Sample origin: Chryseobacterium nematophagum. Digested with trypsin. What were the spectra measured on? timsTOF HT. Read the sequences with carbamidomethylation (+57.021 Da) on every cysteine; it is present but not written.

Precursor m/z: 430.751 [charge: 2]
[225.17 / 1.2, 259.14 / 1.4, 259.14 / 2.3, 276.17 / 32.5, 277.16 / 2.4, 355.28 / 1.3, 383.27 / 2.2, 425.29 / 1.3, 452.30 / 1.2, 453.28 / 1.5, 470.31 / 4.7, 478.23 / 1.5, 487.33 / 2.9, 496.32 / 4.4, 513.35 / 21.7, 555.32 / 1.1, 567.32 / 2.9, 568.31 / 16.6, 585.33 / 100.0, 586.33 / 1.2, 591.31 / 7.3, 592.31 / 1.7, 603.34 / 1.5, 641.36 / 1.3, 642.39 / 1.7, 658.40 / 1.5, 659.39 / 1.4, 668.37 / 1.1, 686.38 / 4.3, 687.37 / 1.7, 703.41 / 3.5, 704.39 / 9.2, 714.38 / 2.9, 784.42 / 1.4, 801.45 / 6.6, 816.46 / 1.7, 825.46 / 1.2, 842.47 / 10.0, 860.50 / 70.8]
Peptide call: RILSDTR (0.99)
Modifications: none | Formula: C35H65N13O12 | Share of listed intensity explained: 77% | Measured neutral mass: 859.487 Da | Order not shown by the fragments: none
Marked peaks: 259.14 y2-17, 276.17 y2, 355.28 a3, 383.27 b3, 452.30 b4-18, 453.28 b4-17, 470.31 b4, 478.23 y4, 567.32 b5-18, 568.31 b5-17, 585.33 b5, 591.31 y5, 668.37 b6-18, 686.38 b6, 704.39 y6, 860.50 prec